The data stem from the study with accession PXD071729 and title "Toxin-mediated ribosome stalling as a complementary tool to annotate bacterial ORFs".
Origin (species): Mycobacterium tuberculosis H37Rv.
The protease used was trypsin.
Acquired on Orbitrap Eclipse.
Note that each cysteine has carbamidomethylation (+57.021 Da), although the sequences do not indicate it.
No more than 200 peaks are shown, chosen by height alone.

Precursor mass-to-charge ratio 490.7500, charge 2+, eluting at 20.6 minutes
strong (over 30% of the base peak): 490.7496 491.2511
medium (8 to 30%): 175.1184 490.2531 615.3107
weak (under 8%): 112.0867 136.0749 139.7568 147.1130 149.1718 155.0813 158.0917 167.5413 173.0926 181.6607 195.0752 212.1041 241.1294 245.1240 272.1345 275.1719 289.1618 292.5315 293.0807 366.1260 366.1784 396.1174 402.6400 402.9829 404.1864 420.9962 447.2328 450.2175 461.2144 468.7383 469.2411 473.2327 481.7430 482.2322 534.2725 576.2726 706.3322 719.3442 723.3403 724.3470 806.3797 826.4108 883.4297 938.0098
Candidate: TRFENASR (very strong, 99%)
Elemental formula: C40H65N15O14
Calculated monoisotopic mass: 979.4835 Da
Precursor error: +1.9 ppm
Share of listed intensity explained: 68%
Bonds covered: 5 of 7
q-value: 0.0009
Observed mass: 979.485 Da
Order taken from the database: T1-R2, N5-A6
Ions assigned:
ion	m/z
imm. R-17	112.09
y1-17	158.09
y1	175.12
b2-17	241.13
y2-17	245.12
y4	447.23
precursor-18^2	481.74
precursor-17^2	482.23
precursor^2	490.75
precursor^2 iso1	491.25
b4	534.27
y5	576.27
b6	719.34
y6	723.34
y6 iso1	724.35
b7	806.38